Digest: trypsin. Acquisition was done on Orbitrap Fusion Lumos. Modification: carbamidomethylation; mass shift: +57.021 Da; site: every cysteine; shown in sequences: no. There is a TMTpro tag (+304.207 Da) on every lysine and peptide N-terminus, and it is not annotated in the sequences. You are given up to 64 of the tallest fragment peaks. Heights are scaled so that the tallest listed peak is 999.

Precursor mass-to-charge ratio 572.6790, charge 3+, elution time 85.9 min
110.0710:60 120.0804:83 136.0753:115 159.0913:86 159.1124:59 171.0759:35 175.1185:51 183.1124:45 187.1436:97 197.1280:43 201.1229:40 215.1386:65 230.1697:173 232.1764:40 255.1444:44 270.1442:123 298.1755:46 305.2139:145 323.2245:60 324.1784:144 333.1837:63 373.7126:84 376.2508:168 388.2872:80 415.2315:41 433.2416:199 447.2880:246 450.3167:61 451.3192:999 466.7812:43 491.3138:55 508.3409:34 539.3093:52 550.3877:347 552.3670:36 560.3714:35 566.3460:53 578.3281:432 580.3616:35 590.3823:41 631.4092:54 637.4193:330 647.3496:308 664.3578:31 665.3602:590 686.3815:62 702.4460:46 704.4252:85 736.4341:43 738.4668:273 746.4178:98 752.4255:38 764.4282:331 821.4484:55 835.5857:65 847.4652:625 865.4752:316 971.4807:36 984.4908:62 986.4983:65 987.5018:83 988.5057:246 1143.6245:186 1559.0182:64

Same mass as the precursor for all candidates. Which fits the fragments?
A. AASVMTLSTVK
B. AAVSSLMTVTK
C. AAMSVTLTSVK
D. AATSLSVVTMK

Result: C, AAMSVTLTSVK. How many b and y ions does each candidate match? 7 for A, 4 for B, 10 for C and 3 for D.

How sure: confident, 99%
Marked peaks:
451.3192: y1+
847.4652: b6-H2O+
665.3602: b4+
578.3281: b3+
550.3877: y2+
764.4282: b5+
637.4193: y3+
865.4752: b6+
647.3496: b4-H2O+
738.4668: y4+
447.2880: b2+
376.2508: b1+
305.2139: intact tag
746.4178: b5-H2O+
187.1436: int TL-CO
215.1386: int TL
183.1124: int VT-H2O
736.4341: a5+
197.1280: int TL-H2O
201.1229: int VT